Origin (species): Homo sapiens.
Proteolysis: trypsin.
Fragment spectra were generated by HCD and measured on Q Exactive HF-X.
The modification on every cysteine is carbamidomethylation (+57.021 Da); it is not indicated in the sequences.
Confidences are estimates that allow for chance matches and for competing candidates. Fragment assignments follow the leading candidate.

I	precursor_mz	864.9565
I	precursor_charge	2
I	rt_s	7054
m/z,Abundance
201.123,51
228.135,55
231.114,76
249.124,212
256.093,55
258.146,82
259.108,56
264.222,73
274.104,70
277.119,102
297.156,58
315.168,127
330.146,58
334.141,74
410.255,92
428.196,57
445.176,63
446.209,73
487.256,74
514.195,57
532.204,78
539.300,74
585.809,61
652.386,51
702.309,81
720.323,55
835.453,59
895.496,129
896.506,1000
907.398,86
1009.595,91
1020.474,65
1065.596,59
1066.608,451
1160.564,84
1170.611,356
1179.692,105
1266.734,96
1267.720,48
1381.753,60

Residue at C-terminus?
Lysine, symbol K.

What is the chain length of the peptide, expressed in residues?
The peptide has 16 residues.

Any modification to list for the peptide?
Yes. On the peptide: a SILAC label on K16.

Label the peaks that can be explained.
m/z 201.123: internal-SL
m/z 249.124: a2
m/z 256.093: internal-ADS-H2O
m/z 258.146: internal-SLG
m/z 259.108: b2-H2O
m/z 274.104: internal-ADS
m/z 277.119: b2
m/z 330.146: b3-H2O
m/z 334.141: internal-FAD
m/z 410.255: y4
m/z 445.176: b4-H2O
m/z 487.256: internal-PFLE
m/z 532.204: b5-H2O
m/z 539.300: y5
m/z 652.386: y6
m/z 702.309: b7-H2O
m/z 720.323: b7
m/z 896.506: y8
m/z 1009.595: y9
m/z 1066.608: y10
m/z 1179.692: y11
m/z 1266.734: y12
m/z 1381.753: y13

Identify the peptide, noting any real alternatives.
EFADSLGIPFLETSAK[Label:2H(4)]
Estimated probability: 0.99